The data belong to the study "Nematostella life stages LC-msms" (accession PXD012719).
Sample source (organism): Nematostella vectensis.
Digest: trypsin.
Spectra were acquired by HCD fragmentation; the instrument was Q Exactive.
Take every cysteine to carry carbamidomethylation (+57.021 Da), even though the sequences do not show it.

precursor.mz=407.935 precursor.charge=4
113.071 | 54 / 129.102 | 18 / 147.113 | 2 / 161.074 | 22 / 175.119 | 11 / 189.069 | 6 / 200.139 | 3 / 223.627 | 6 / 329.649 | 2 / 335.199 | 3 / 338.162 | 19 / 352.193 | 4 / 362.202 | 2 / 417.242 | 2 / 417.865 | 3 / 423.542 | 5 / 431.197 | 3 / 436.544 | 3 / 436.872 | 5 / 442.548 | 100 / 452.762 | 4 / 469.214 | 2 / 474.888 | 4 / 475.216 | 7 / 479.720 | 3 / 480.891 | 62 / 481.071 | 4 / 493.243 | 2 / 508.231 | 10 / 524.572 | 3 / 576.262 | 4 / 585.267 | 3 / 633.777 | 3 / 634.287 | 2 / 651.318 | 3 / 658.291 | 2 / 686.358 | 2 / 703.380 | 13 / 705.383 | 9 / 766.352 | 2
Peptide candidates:
  GMDGPRGPGEGGDRDR, 0.99
Modified residues: none; Elemental formula: C62H101N25O25S; Cleavages seen: 10 of 15; Neutral mass: 1627.711 Da
Ions assigned:
113.071 | 54 n/a / 129.102 | 18 n/a / 147.113 | 2 n/a / 161.074 | 22 a(2) / 175.119 | 11 y(1) / 189.069 | 6 b(2) / 200.139 | 3 n/a / 223.627 | 6 y(3)++ / 329.649 | 2 y(6)-NH3++ / 335.199 | 3 n/a / 338.162 | 19 y(6)++ / 352.193 | 4 n/a / 362.202 | 2 n/a / 417.242 | 2 n/a / 417.865 | 3 n/a / 423.542 | 5 y(12)+++ / 431.197 | 3 y(8)++ / 436.544 | 3 n/a / 436.872 | 5 n/a / 442.548 | 100 y(13)+++ / 452.762 | 4 n/a / 469.214 | 2 n/a / 474.888 | 4 n/a / 475.216 | 7 n/a / 479.720 | 3 y(9)++ / 480.891 | 62 y(14)+++ / 481.071 | 4 n/a / 493.243 | 2 n/a / 508.231 | 10 y(10)++ / 524.572 | 3 y(15)+++ / 576.262 | 4 n/a / 585.267 | 3 n/a / 633.777 | 3 n/a / 634.287 | 2 n/a / 651.318 | 3 n/a / 658.291 | 2 y(6)-NH3 / 686.358 | 2 n/a / 703.380 | 13 n/a / 705.383 | 9 n/a / 766.352 | 2 n/a